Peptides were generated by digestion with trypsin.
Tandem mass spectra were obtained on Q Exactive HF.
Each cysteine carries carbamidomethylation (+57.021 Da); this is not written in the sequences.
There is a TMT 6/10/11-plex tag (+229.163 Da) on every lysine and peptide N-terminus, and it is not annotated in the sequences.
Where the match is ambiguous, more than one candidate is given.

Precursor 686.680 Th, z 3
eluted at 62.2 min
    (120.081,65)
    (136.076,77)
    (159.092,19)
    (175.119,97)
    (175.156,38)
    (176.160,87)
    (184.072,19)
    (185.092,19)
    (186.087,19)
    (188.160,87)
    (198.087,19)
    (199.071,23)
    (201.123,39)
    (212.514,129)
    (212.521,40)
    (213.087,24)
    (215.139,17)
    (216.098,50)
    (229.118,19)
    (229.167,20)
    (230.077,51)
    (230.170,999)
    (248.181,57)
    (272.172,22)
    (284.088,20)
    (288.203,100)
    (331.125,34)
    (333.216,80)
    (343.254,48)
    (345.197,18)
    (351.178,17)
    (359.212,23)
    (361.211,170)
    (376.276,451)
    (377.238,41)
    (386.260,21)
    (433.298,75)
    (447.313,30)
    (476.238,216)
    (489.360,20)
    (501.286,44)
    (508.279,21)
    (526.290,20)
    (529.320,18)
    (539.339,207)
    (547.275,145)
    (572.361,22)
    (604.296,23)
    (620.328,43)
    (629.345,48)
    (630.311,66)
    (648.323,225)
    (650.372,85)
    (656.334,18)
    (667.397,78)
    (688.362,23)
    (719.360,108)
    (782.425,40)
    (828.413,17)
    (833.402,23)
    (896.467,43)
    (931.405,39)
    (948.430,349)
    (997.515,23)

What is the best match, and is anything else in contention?
MDATANDITNDQYK (0.99)

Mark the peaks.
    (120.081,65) unassigned
    (136.076,77) imm(Y)
    (159.092,19) unassigned
    (175.119,97) unassigned
    (175.156,38) unassigned
    (176.160,87) unassigned
    (184.072,19) unassigned
    (185.092,19) unassigned
    (186.087,19) internal AN
    (188.160,87) unassigned
    (198.087,19) internal TN-H2O
    (199.071,23) unassigned
    (201.123,39) internal DI-CO
    (212.514,129) unassigned
    (212.521,40) unassigned
    (213.087,24) unassigned
    (215.139,17) internal IT
    (216.098,50) internal TN
    (229.118,19) internal DI
    (229.167,20) unassigned
    (230.077,51) internal ND
    (230.170,999) intact tag
    (248.181,57) unassigned
    (272.172,22) unassigned
    (284.088,20) unassigned
    (288.203,100) unassigned
    (331.125,34) internal TND
    (333.216,80) a1
    (343.254,48) unassigned
    (345.197,18) unassigned
    (351.178,17) unassigned
    (359.212,23) unassigned
    (361.211,170) b1
    (376.276,451) y1
    (377.238,41) unassigned
    (386.260,21) unassigned
    (433.298,75) unassigned
    (447.313,30) unassigned
    (476.238,216) b2
    (489.360,20) unassigned
    (501.286,44) unassigned
    (508.279,21) unassigned
    (526.290,20) unassigned
    (529.320,18) unassigned
    (539.339,207) y2
    (547.275,145) b3
    (572.361,22) unassigned
    (604.296,23) unassigned
    (620.328,43) a4
    (629.345,48) unassigned
    (630.311,66) b4-H2O
    (648.323,225) b4
    (650.372,85) y3-NH3
    (656.334,18) unassigned
    (667.397,78) y3
    (688.362,23) unassigned
    (719.360,108) b5
    (782.425,40) y4
    (828.413,17) unassigned
    (833.402,23) b6
    (896.467,43) y5
    (931.405,39) b7-NH3
    (948.430,349) b7
    (997.515,23) y6

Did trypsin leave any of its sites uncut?
Missed cleavages: none.

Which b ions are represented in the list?
b1, b2, b3, b4, b5, b6 and b7.

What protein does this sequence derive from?
Protein disulfide-isomerase A4 (Pdia4, P08003), residues 576 to 589.

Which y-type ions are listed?
y1, y2, y3, y4, y5 and y6.